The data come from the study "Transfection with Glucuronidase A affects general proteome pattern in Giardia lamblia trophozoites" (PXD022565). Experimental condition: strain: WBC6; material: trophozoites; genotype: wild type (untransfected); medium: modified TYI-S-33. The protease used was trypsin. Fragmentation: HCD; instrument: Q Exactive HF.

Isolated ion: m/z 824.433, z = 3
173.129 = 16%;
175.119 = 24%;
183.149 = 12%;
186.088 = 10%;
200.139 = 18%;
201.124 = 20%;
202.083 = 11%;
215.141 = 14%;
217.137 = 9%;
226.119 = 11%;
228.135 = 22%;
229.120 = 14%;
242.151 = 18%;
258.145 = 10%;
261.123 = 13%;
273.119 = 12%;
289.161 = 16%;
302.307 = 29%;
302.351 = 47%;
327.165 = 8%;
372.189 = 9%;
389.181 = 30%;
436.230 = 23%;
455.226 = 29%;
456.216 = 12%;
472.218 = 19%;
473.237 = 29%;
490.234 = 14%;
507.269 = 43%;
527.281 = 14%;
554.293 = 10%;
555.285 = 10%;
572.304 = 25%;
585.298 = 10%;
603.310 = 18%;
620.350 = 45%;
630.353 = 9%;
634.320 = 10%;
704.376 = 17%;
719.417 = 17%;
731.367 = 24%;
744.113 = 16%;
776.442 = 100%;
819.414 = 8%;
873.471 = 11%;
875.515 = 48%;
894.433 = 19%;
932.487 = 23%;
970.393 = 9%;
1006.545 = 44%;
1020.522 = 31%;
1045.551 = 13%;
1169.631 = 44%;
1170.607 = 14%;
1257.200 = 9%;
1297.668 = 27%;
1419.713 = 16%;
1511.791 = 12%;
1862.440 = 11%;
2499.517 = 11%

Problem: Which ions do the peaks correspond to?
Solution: 175.12 [y1 +R]; 289.16 [y3 +GG]; 436.23 [y4 +F]; 507.27 [y5 +A]; 620.35 [y6 +I]; 719.42 [y7 +V]; 776.44 [y8 +G]; 875.52 [y9 +V]; 1006.55 [y10 +M]; 1169.63 [y11 +Y]; 1297.67 [y12 +Q]; 1511.79 [y14 +TL]; 201.12 [b2 +SL]; 473.24 [b5 +SNA]; 572.30 [b6 +V]; 490.23 [y5-17]; 455.23 [b5-18]; 456.22 [b5-17]; 554.29 [b6-18]; 555.29 [b6-17]; 173.13 [a2]; 186.09 [internal-NA]; 202.08 [internal-SN]; 215.14 [internal-TL]; 242.15 [internal-LQ]; 261.12 [internal-PY]; 273.12 [internal-SNA]; 372.19 [internal-SNAV]; 389.18 [internal-PYQ]; 603.31 [internal-PYQTL]; 731.37 [internal-PYQTLQ]

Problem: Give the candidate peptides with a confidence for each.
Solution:
#1 SLSNAVPYQTLQYMVGVIAFGGR 0.99

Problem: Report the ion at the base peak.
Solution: Ion: y8. m/z: 776.442. Corresponds to the last 8 residues (GVIAFGGR), charge 1+.

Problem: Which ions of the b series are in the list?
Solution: b2, b5 and b6.